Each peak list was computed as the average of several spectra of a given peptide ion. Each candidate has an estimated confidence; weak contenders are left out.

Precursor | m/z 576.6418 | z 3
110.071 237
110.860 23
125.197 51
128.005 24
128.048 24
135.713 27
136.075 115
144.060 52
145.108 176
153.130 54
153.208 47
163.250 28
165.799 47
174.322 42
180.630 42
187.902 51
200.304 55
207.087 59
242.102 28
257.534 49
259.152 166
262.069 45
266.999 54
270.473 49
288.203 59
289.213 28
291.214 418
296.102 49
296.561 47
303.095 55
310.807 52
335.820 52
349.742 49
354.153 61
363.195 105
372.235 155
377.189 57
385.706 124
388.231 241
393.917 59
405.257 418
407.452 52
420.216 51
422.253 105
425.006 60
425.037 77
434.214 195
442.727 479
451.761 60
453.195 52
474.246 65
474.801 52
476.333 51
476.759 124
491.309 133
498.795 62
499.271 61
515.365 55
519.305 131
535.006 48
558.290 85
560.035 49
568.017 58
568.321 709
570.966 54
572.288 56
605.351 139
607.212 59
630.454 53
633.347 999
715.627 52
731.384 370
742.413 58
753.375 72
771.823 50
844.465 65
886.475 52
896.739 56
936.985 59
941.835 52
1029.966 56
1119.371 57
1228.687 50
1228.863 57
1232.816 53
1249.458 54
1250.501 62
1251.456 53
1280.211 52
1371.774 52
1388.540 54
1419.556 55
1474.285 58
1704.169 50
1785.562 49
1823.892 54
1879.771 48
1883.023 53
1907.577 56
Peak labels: {"y1 +K[+144.1021]": 291.214, "y2 +N": 405.257, "y3 +Y": 568.321, "y4 +Y": 731.384, "y5 +I": 844.465, "b1 +[+144.1021]-N": 259.152, "b2 +I": 372.235, "b3 +F": 519.305, "b4 +N": 633.347, "b5^2 +H": 385.706, "b6^2 +N": 442.727, "b7^2 +I": 499.271, "y2-NH3": 388.231, "b5-NH3": 753.375, "b5-NH3^2": 377.189, "b6-NH3^2": 434.214, "b8-NH3^2": 572.288, "a3": 491.309, "a4": 605.351, "p-NH3^3": 570.966, "H immonium": 110.071, "Y immonium": 136.075, "tag ion": 145.108}
Proposed peptide: [+144.1021]-NIFNHNIYYNK[+144.1021] (confidence 99%)
PTMs: an iTRAQ 4-plex tag on the N-terminus and an iTRAQ 4-plex tag on K11; Chemical formula: C75[13C]6H118N20[15N]2O20; Share of listed intensity explained: 58%; Cleavages seen: 10 of 10

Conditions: The origin of the sample is Plasmodium falciparum. The fragmentation method was HCD.